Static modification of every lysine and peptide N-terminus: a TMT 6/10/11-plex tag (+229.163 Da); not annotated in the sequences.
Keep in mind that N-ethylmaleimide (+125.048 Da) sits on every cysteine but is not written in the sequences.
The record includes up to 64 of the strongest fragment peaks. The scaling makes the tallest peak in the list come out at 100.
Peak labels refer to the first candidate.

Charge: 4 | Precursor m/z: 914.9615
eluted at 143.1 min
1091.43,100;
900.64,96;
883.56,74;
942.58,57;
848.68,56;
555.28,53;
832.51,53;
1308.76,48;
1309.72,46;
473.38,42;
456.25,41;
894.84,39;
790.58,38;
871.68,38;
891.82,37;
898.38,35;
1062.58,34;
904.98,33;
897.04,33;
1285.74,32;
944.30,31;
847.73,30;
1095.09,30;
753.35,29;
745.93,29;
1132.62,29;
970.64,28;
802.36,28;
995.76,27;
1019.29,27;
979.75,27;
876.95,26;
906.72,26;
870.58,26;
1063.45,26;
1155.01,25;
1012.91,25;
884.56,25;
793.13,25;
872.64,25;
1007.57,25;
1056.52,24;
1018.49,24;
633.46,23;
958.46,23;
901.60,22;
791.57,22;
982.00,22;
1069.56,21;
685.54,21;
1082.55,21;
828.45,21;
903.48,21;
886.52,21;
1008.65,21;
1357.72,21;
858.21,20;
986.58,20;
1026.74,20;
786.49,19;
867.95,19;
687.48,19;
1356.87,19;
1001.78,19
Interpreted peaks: 473.38 y2; 832.51 y4; 802.36 y11++; 982.00 y14++; 1091.43 b16++; 1356.87 b21++; 1082.55 b16-H2O++; 456.25 b6++ or y2-NH3
Top candidate: VLAHYPQNIEWNPFDQDAVNMLCMPK
Assignment confidence: probable
PTMs: only the fixed ones
Formula: C160[13C]8H252N38[15N]2O45S3
Calculated mass: 3655.8031 Da
Error: +3.8 ppm
Share of listed intensity explained: 16%
Residues the ladder does not order: V1-N12, P13-D15, D17-M21, C23-M24, P25-K26

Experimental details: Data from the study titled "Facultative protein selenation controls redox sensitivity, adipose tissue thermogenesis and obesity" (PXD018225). Sample source (organism): Mus musculus. Tissue homogenized with TCEP and iodoacetamide or NEM alkylation, LysC/trypsin digestion, C18 SPE; nanoLC C18 180 min gradient, data-dependent MS/MS on Orbitrap (Fusion/Velos), some experiments with TMT SPS-MS3 quantitation. The digestion used trypsin. Acquisition details: instrument LTQ Orbitrap Velos, fragmentation CID. MS2 resolution: low (0.5 m/z tolerance).